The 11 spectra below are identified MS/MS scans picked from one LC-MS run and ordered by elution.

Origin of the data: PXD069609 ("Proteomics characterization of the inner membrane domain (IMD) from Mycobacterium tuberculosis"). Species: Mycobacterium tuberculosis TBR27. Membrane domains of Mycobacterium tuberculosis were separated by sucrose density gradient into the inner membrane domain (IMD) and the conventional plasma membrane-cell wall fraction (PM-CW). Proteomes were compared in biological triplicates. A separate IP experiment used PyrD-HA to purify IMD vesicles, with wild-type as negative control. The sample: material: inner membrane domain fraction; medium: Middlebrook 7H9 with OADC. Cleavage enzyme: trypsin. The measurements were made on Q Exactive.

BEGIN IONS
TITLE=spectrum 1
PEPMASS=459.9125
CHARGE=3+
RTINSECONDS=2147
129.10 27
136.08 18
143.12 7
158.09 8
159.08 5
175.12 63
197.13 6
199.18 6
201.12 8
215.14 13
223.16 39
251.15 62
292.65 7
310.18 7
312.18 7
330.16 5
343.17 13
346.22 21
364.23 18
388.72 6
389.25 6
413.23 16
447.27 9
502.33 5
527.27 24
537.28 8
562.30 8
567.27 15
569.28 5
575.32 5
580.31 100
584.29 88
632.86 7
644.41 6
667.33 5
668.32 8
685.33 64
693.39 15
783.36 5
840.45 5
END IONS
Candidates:
  HLLTDITGNTHR | secure, 99%
PTMs: none | Bond coverage: 9 of 11 | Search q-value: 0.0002 | Observed mass: 1376.716 Da | Stretches of unproven order: H1-L2, T4-D5
Fragment assignments: 580.31 (b5) | 584.29 (y5) | 685.33 (y6) | 175.12 (y1) | 251.15 (b2) | 223.16 (a2) | 527.27 (y4) | 346.22 (b3-H2O) | 364.23 (b3) | 413.23 (y3) | 693.39 (b6) | 343.17 (y6²⁺) | 215.14 (internal LT) | 447.27 (b4-H2O) | 562.30 (b5-H2O) | 668.32 (y6-NH3) | 158.09 (y1-NH3) | 292.65 (y5²⁺) | 312.18 (y2) | 388.72 (b7-H2O²⁺) | 197.13 (internal LT-H2O) | 330.16 (internal LTD) | 667.33 (y6-H2O) | 159.08 (internal TG)

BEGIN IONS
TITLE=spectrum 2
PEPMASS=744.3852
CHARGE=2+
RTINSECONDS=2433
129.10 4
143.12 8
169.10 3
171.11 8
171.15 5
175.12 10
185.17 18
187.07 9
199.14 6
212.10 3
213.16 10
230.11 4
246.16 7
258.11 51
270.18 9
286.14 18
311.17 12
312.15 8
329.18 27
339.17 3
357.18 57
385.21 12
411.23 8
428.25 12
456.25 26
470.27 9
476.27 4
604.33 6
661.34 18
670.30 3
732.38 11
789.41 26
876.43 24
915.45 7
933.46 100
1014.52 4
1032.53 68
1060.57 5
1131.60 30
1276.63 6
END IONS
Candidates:
  ADAVVVGSGAGGAMVAR | secure, 99%
PTMs: none | Bond coverage: 13 of 16 | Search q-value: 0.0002 | Protein: Uncharacterized GMC-type oxidoreductase Rv0492c (Rv0492c, P9WMV7) | Taxon: Mycobacterium tuberculosis | Observed mass: 1486.756 Da | Stretches of unproven order: A1-D2, G12-A13, M14-V15
Fragment assignments: 933.46 (y11) | 1032.53 (y12) | 357.18 (b4) | 258.11 (b3) | 1131.60 (y13) | 329.18 (a4) | 789.41 (y9) | 456.25 (b5) | 876.43 (y10) | 286.14 (internal DAV) | 661.34 (y7) | 385.21 (internal DAVV) | 428.25 (a5) | 732.38 (y8) | 175.12 (y1) | 187.07 (b2) | 270.18 (internal AVV) | 171.11 (internal AV) | 143.12 (internal AV-CO) | 915.45 (y11-H2O) | 246.16 (y2) | 199.14 (internal VV) | 604.33 (y6) | 171.15 (internal VV-CO) | 230.11 (a3) | 476.27 (y4) | 1014.52 (y12-H2O) | 339.17 (b4-H2O)

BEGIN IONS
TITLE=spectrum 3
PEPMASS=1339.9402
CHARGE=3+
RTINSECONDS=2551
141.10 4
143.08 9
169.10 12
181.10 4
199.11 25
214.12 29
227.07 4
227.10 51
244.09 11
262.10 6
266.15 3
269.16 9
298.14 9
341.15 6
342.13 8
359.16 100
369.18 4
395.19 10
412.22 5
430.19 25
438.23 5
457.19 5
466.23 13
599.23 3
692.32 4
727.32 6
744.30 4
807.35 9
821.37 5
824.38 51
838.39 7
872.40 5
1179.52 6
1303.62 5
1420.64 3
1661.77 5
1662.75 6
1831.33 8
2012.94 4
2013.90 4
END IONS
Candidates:
  AAAMPTEESEAKPAEEGDVVGASEPDAKAPEEPPAEAPEN | probable, 90%
PTMs: none | Bond coverage: 9 of 39 | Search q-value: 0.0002 | Protein: Large ribosomal subunit protein bL17 (rplQ, P9WHD3) | Taxon: Mycobacterium tuberculosis | Observed mass: 4016.799 Da | Stretches of unproven order: M4-E24, P25-A29, P30-E32, P34-E36, E39-N40
Fragment assignments: 359.16 (y3) | 824.38 (y8) | 227.10 (internal EP) | 214.12 (b3) | 430.19 (y4) | 199.11 (internal PT) | 466.23 (internal PPAEA) | 169.10 (internal PA) | 244.09 (y2-H2O) | 395.19 (internal EPPA) | 807.35 (y8-NH3) | 298.14 (internal PAE) | 143.08 (b2) | 342.13 (y3-NH3) | 727.32 (y7) | 262.10 (y2) | 1662.75 (y16 13C) | 341.15 (y3-H2O) | 1179.52 (y11) | 457.19 (internal PTEE) | 1661.77 (y16) | 412.22 (internal PDAK) | 369.18 (internal PAEA) | 181.10 (internal PT-H2O) | 141.10 (internal PA-CO) | 266.15 (internal PPA) | 599.23 (internal PAEEGD)

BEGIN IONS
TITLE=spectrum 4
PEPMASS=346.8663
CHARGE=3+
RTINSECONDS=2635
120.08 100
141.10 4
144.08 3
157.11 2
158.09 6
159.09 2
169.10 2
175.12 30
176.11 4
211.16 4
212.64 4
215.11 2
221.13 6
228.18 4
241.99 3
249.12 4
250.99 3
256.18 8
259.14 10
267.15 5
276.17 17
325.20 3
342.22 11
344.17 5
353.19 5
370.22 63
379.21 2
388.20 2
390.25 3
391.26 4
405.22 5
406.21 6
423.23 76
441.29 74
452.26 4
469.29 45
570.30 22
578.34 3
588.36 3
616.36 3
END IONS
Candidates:
  RVNVFFTR | secure, 99%
PTMs: none | Bond coverage: 6 of 7 | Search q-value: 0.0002 | Observed mass: 1037.577 Da | Stretches of unproven order: R1-V2
Fragment assignments: 120.08 (b2-NH3²⁺) | 423.23 (y3) | 441.29 (a4) | 370.22 (b3) | 469.29 (b4) | 175.12 (y1) | 570.30 (y4) | 276.17 (y2) | 342.22 (a3) | 259.14 (y2-NH3) | 256.18 (b2) | 158.09 (y1-NH3) | 406.21 (y3-NH3) | 221.13 (internal FT-CO) | 405.22 (y3-H2O) | 353.19 (b3-NH3) | 452.26 (b4-NH3) | 249.12 (internal FT) | 228.18 (a2) | 588.36 (a5) | 616.36 (b5) | 157.11 (y1-H2O)

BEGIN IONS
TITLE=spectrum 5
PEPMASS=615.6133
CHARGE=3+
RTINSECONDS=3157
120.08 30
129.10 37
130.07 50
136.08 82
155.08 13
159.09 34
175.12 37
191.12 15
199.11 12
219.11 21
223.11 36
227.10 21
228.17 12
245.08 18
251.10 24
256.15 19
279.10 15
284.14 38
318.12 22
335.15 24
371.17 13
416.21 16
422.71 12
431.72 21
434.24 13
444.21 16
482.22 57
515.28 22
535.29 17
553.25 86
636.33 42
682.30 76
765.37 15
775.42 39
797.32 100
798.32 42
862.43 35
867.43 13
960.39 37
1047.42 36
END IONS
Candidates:
  VKESAPWSYDEAFC[Carbamidomethyl]R | secure, 99%
PTMs: carbamidomethylation on C14 | Bond coverage: 10 of 14 | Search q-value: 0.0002 | Protein: Molybdopterin biosynthesis protein MoeW (moeW, A0A0Q3YDY8) | Taxon: Mycobacterium tuberculosis | Observed mass: 1843.818 Da | Stretches of unproven order: V1-K2, E3-A5, P6-W7
Fragment assignments: 797.32 (y6) | 553.25 (y4) | 136.08 (immonium Y) | 682.30 (y5) | 482.22 (y3) | 798.32 (y6 13C) | 284.14 (internal PW) | 175.12 (y1) | 960.39 (y7) | 223.11 (internal SY-CO) | 1047.42 (y8) | 159.09 (immonium W) | 120.08 (immonium F) | 251.10 (internal SY) | 335.15 (y2) | 515.28 (b5) | 318.12 (y2-NH3) | 219.11 (internal AF) | 256.15 (internal PW-CO) | 245.08 (internal DE) | 416.21 (internal KESA) | 279.10 (internal YD) | 191.12 (internal AF-CO) | 867.43 (b8-H2O) | 371.17 (internal PWS) | 228.17 (b2)

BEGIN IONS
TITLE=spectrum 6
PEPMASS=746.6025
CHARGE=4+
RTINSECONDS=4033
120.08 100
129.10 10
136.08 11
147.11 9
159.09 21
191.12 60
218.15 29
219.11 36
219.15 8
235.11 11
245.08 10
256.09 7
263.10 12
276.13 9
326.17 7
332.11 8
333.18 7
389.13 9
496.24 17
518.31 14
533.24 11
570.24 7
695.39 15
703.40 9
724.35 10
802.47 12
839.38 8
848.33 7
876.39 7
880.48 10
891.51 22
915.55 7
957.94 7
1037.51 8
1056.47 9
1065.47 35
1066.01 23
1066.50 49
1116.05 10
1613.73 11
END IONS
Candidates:
  FAGSEDFVGPIIHPQHWPEDLDYDAK | probable, 90%
PTMs: none | Bond coverage: 12 of 25 | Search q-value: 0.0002 | Protein: FAD-containing monooxygenase EthA (ethA, P9WNF9) | Taxon: Mycobacterium tuberculosis | Observed mass: 2982.381 Da | Stretches of unproven order: F1-A2, S4-V8, P10-H13, P14-W17, P18-E19, L21-D22
Fragment assignments: 120.08 (immonium F) | 191.12 (a2) | 1066.50 (y18²⁺ 13C) | 219.11 (b2) | 1065.47 (y9) | 218.15 (y2) | 1066.01 (y18²⁺) | 159.09 (immonium W) | 496.24 (y4) | 263.10 (internal DF) | 136.08 (immonium Y) | 533.24 (y9²⁺) | 1613.73 (y13) | 235.11 (internal DF-CO) | 245.08 (internal ED) | 129.10 (y1-H2O) | 724.35 (y6) | 276.13 (b3) | 147.11 (y1) | 389.13 (internal GSED) | 332.11 (internal SED) | 839.38 (y7) | 1037.51 (y17²⁺) | 333.18 (y3) | 570.24 (internal PEDLD)

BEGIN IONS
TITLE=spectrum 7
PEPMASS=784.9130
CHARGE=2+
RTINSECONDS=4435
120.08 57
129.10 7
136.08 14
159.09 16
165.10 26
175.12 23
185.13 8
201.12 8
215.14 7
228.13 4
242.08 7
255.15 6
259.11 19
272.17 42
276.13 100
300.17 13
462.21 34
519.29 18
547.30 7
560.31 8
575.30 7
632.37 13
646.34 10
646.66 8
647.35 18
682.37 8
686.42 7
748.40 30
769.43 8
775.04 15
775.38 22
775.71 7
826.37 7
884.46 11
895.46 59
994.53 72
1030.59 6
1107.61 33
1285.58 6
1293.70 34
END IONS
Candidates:
  FQWIVFTSTNAVR | secure, 99%
PTMs: none | Bond coverage: 8 of 12 | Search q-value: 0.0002 | Observed mass: 1567.811 Da | Stretches of unproven order: F1-Q2, T9-V12
Fragment assignments: 276.13 (b2) | 994.53 (y9) | 895.46 (y8) | 120.08 (immonium F) | 272.17 (internal WI-CO) | 1293.70 (y11) | 462.21 (b3) | 1107.61 (y10) | 748.40 (y7) | 175.12 (y1) | 259.11 (b2-NH3) | 647.35 (y6) | 159.09 (immonium W) | 300.17 (internal WI) | 560.31 (y5) | 547.30 (a4) | 575.30 (b4)

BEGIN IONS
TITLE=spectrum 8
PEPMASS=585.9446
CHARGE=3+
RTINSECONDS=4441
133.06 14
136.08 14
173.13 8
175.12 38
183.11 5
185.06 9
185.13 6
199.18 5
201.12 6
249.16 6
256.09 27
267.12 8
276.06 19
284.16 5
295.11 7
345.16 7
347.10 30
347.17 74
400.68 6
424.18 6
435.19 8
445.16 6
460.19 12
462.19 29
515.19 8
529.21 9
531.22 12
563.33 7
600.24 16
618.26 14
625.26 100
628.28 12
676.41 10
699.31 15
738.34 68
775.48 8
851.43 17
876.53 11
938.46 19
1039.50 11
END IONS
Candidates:
  DC[Carbamidomethyl]ALASVTSLIYDGDR | secure, 99%
PTMs: carbamidomethylation on C2 | Bond coverage: 13 of 15 | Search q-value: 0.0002 | Protein: Uncharacterized protein Rv0525 (Rv0525, O06391) | Taxon: Mycobacterium tuberculosis | Observed mass: 1754.812 Da | Stretches of unproven order: D1-C2, G14-D15
Fragment assignments: 625.26 (y5) | 347.17 (y3) | 738.34 (y6) | 175.12 (y1) | 347.10 (b3) | 462.19 (y4) | 276.06 (b2) | 938.46 (y8) | 851.43 (y7) | 600.24 (b6-H2O) | 699.31 (b7-H2O) | 618.26 (b6) | 136.08 (immonium Y) | 460.19 (b4) | 531.22 (b5) | 1039.50 (y9) | 173.13 (internal VT-CO) | 345.16 (internal C[Carbamidomethyl]AL) | 201.12 (internal VT) | 445.16 (y4-NH3) | 185.13 (internal AL) | 183.11 (internal VT-H2O)

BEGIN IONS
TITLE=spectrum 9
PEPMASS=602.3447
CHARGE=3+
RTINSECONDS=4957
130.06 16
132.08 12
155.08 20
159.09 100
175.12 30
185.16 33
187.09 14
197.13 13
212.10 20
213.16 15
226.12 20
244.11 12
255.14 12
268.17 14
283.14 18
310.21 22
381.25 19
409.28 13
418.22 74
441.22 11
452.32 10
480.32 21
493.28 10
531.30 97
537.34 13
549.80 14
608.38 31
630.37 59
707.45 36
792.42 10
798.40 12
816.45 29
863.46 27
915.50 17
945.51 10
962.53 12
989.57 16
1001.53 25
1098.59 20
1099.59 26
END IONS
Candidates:
  APVLVQVPGGAWVLGWR | secure, 99%
PTMs: none | Bond coverage: 11 of 16 | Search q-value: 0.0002 | Protein: Esterase (lipO, A0A655I1V3) | Taxon: Mycobacterium tuberculosis | Observed mass: 1804.012 Da | Stretches of unproven order: A1-V3, G9-A11, G15-W16
Fragment assignments: 159.09 (immonium W) | 531.30 (y4) | 418.22 (y3) | 630.37 (y5) | 707.45 (b7) | 185.16 (internal VL-CO) | 608.38 (b6) | 175.12 (y1) | 816.45 (y6) | 1099.59 (y10 13C) | 1001.53 (y9) | 310.21 (internal PVL) | 480.32 (b5) | 1098.59 (y10) | 155.08 (internal PG) | 212.10 (internal PGG) | 381.25 (b4) | 283.14 (internal PGGA) | 989.57 (b11) | 213.16 (internal VL) | 549.80 (y10²⁺) | 268.17 (b3) | 409.28 (internal PVLV) | 197.13 (internal PV) | 537.34 (internal PVLVQ) | 244.11 (internal GW) | 452.32 (a5)
Another precursor seems to contribute: ATAVADIAAQFK/2 at m/z 603.33, with 493.28 (y4) | 792.42 (y7) | 863.46 (y8) | 962.53 (y9)

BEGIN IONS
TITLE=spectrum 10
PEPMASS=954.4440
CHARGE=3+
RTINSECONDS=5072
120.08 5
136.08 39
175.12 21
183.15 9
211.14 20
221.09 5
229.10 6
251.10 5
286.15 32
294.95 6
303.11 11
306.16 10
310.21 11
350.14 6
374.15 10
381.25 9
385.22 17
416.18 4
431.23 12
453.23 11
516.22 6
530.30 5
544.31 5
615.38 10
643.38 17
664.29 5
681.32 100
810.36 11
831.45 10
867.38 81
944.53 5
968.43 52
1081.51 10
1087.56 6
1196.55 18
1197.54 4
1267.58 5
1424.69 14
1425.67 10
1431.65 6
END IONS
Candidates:
  YGLPLVAAC[Carbamidomethyl]AAAGTDYADLTGEPMFMR | secure, 99%
PTMs: carbamidomethylation on C9 | Bond coverage: 15 of 26 | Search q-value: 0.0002 | Protein: Putative trans-acting enoyl reductase Rv2449c (Rv2449c, O53176) | Taxon: Mycobacterium tuberculosis | Observed mass: 2860.310 Da | Stretches of unproven order: Y1-G2, L3-P4, A7-A11, A12-Y16, P23-M24
Fragment assignments: 681.32 (y5) | 867.38 (y7) | 968.43 (y8) | 136.08 (immonium Y) | 175.12 (y1) | 211.14 (internal LP) | 1196.55 (y10) | 643.38 (b6) | 431.23 (b4) | 310.21 (internal PLV) | 303.11 (internal AAC[Carbamidomethyl]) | 810.36 (y6) | 453.23 (y3) | 374.15 (internal AAC[Carbamidomethyl]A) | 1081.51 (y9) | 306.16 (y2) | 615.38 (a6) | 381.25 (internal GLPL) | 183.15 (internal LP-CO) | 229.10 (internal PM) | 350.14 (internal DYA) | 1087.56 (b11) | 544.31 (b5) | 221.09 (b2) | 1267.58 (y11) | 664.29 (y5-NH3) | 120.08 (immonium F) | 1197.54 (y10 13C)

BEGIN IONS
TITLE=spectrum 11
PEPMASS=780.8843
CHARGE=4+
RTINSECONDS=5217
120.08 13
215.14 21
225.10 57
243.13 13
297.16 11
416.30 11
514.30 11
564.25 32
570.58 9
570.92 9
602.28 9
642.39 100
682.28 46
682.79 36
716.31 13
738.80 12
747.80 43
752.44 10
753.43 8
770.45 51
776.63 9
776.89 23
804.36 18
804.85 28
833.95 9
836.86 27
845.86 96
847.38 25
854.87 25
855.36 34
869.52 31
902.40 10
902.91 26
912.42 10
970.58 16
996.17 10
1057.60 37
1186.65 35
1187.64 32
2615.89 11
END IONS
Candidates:
  HSPDELHGM[Oxidation]VEDMITLLESTVQPELRK | probable, 85%
  HSPDELHGMVEDM[Oxidation]ITLLESTVQPELRK | outside chance, 5%
Too few site-determining ions to place the modification firmly.
PTMs: oxidation on M9 | Bond coverage: 12 of 26 | Observed mass: 3119.508 Da | Stretches of unproven order: H1-S2, P3-D12, P23-E24, L25-K27
Fragment assignments for the leading candidate: 642.39 (y5) | 845.86 (b15-H2O²⁺) | 225.10 (b2) | 770.45 (y6) | 682.28 (b12²⁺) | 747.80 (b13²⁺) | 1057.60 (y9) | 682.79 (b12²⁺ 13C) | 1186.65 (y10) | 855.36 (b8-H2O) | 1187.64 (y10 13C) | 869.52 (y7) | 804.85 (b14²⁺ 13C) | 854.87 (b15²⁺) | 776.89 (precursor-NH3⁴⁺ 13C) | 215.14 (internal IT) | 804.36 (b14²⁺) | 970.58 (y8) | 243.13 (internal EL) | 738.80 (b13-H2O²⁺) | 416.30 (y3) | 752.44 (y6-H2O) | 902.40 (b24³⁺) | 776.63 (precursor-NH3⁴⁺) | 753.43 (y6-NH3)